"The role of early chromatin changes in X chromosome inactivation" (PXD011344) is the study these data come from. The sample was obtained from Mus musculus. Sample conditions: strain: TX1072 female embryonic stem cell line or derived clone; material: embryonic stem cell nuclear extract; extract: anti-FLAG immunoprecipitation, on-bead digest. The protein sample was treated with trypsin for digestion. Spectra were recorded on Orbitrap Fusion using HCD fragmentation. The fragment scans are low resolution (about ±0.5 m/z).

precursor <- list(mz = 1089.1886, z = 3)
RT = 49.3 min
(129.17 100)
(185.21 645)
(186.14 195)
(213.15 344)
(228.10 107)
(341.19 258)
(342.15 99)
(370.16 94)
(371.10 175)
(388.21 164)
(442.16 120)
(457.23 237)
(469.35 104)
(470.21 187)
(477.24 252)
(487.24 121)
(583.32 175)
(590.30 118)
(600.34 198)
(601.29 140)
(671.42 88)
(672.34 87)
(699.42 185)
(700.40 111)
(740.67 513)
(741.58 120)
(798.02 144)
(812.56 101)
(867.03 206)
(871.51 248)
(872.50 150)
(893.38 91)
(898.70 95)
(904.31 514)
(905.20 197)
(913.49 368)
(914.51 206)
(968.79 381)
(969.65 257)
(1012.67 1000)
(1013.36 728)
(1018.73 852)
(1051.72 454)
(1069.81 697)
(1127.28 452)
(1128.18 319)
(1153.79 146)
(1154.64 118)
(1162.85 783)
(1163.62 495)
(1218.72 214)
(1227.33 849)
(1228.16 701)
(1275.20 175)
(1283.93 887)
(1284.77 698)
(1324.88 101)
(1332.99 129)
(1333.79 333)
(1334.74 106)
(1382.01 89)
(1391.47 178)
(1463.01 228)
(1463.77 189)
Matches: {"IVQGSDVLEADSDEPDDHRVSEPLAISNEK as its M+1 isotope": "highly likely"}
Modifications: none
Chemical formula: C136H218N38O55
Calculated monoisotopic mass: 3263.5430 Da
Share of listed intensity explained: 54%
Bonds covered: 15 of 29
From protein: Probable helicase senataxin (Setx, A2AKX3)
Organism: Mus musculus
Precursor neutral mass: 3264.544 Da (M+1 peak)
Ion assignments: y1-H2O = 129.17, a2 = 185.21, b2 = 213.15, b3 = 341.19, a5 = 457.23, y4 = 477.24, b6-NH3 = 583.32, y5 = 590.30, b6 = 600.34, a7 = 671.42, b7 = 699.42, b7 M+1 = 700.40, y13++ = 740.67, y14++ = 798.02, b8 or y22-H2O+++ = 812.56, y8 = 871.51, y8 M+1 = 872.50, b17++ = 893.38, y16++ = 904.31, a9 = 913.49, y17++ = 968.79, b10 = 1012.67, y19++ = 1069.81, y20++ = 1127.28, y21++ = 1162.85, y22++ = 1227.33, y23++ = 1283.93, y24++ = 1332.99, y27++ = 1463.01